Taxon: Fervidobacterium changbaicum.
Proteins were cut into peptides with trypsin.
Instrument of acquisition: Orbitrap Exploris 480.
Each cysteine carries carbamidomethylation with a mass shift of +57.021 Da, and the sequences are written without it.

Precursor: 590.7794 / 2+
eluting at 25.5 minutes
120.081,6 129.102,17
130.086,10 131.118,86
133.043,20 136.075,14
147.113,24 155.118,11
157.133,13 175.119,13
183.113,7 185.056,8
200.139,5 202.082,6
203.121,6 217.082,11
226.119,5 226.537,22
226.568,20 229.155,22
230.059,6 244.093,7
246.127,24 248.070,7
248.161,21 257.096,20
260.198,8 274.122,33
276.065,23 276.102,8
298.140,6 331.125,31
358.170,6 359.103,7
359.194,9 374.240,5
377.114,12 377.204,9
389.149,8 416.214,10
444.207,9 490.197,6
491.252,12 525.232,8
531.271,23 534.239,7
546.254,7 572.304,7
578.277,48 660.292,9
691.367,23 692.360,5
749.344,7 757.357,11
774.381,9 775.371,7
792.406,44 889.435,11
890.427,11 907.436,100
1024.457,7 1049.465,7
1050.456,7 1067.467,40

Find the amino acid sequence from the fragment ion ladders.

Precursor: m/z 590.7794; charge: 2+; neutral mass: 1179.544 Da.

y ions read from the C-terminal end; the starting point is water plus a proton (19.018):
y1 147.113: +128.095 = K
y2 248.161: +101.048 = T
y3 377.204: +129.043 = E
y4 491.252: +114.048 = N
y5 578.277: +87.025 = S
y6 691.367: +113.090 = L/I
y7 792.406: +101.039 = T
y8 907.436: +115.030 = D
y9 1067.467: +160.031 = C(+57.02)
Whole peptide (MH+) minus the last y ion: 113.08 = L/I

The b series goes from the N-terminus, and its starting value is a proton (1.007):
b2 274.122: +273.115 = a gap that fits C(+57.02) + L/I, or S + W (order open)
b3 389.149: +115.027 = D
b4 490.197: +101.048 = T

LCDTLSNETK, calculated mass 1179.544 Da, is the peptide that was matched. The mass differences alone cannot distinguish L from I.

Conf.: 0.99
Fragment assignments: [(147.113, "y1"), (248.161, "y2"), (377.204, "y3"), (491.252, "y4"), (578.277, "y5"), (691.367, "y6"), (792.406, "y7"), (907.436, "y8"), (1067.467, "y9"), (534.239, "y9(2+)"), (274.122, "b2"), (389.149, "b3"), (490.197, "b4"), (129.102, "y1-18"), (130.086, "y1-17"), (359.194, "y3-18"), (889.435, "y8-18"), (1049.465, "y9-18"), (525.232, "y9-18(2+)"), (246.127, "a2"), (202.082, "internal SN"), (217.082, "internal DT"), (244.093, "internal NE"), (248.070, "internal CD-28"), (276.065, "internal CD"), (331.125, "internal SNE"), (359.103, "internal CDT-18"), (377.114, "internal CDT"), (416.214, "internal TLSN"), (444.207, "internal LSNE"), (133.043, "C(cam) immonium")]